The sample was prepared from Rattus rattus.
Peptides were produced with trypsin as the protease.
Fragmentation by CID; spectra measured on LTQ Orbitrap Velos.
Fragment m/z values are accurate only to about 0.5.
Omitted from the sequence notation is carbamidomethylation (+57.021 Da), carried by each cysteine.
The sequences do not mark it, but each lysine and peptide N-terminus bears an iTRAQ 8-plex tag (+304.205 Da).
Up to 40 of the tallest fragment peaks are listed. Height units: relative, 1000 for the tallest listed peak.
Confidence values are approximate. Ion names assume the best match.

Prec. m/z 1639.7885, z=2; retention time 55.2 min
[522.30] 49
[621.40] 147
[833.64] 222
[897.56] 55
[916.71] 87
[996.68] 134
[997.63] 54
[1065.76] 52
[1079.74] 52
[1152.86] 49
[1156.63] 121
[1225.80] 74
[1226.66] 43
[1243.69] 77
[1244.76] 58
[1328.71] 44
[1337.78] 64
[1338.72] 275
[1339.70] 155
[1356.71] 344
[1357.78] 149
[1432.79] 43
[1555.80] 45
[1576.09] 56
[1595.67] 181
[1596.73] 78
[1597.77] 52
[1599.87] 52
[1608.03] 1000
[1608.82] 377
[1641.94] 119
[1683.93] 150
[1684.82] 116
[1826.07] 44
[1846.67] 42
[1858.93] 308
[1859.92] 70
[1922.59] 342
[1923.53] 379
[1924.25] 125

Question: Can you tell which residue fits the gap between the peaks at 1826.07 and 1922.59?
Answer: Spacing 96.52 -> proline (P), residue mass 97.05.

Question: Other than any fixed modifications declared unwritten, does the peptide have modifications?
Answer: Yes, the following: oxidation on M17.

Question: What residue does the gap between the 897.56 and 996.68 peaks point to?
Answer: The two peaks differ by 99.12; this matches valine (V), residue mass 99.07.

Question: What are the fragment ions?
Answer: 522.30 -> y2 +AK | 621.40 -> y3 +V | 833.64 -> y5 +PD | 1432.79 -> y9 | 1595.67 -> y10 +Y | 1826.07 -> y12 +TE | 1922.59 -> y13 +P | 897.56 -> b5 | 996.68 -> b6 +V | 1156.63 -> b7 +C | 1243.69 -> b8 +S | 1356.71 -> b9 +L | 1683.93 -> b12 +PTE | 1225.80 -> b8-H2O | 1338.72 -> b9-H2O | 1328.71 -> a9 | 997.63 -> b6 13C | 1226.66 -> b8-H2O 13C | 1244.76 -> b8 13C | 1339.70 -> b9-H2O 13C | 1357.78 -> b9 13C | 1596.73 -> y10 13C | 1684.82 -> b12 13C | 1923.53 -> y13 13C

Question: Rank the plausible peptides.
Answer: VLYCGVCSLPTEYCEYM[Oxidation]PDVAK (confidence 99%)

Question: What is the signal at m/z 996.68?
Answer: Ion b6 is the peak at m/z 996.68: the first 6 residues (VLYCGV), charge 1+.

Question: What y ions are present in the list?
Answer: y2, y3, y5, y9, y10, y12 and y13.

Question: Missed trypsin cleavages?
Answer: No missed sites.

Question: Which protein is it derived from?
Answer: Density-regulated protein (Denr, B0BNB2, Rattus norvegicus), residues 27 to 48.